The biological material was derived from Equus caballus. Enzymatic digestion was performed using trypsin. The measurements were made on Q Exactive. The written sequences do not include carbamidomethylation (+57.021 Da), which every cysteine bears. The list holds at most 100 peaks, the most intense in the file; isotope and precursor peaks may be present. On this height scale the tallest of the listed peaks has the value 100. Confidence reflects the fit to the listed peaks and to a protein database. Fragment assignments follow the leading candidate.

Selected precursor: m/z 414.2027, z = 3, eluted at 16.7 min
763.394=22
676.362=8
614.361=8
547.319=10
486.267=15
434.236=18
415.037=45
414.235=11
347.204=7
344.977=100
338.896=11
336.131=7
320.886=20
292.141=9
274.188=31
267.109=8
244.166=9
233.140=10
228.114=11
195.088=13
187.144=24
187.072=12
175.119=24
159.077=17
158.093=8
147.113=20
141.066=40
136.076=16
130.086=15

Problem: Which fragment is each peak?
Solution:
y1 +R	175.12
y3 +AT	347.20
y4 +S	434.24
y5 +I	547.32
y6 +E	676.36
y7 +S	763.39
b2 +AD	187.07
y1-NH3	158.09
a2	159.08
int(PGH)	292.14

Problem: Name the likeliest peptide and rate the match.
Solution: ADPGHSEISATR (confidence 99%)

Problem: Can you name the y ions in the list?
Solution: y1, y3, y4, y5, y6 and y7.

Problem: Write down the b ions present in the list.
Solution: b2.

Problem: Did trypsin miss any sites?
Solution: Missed sites: 0.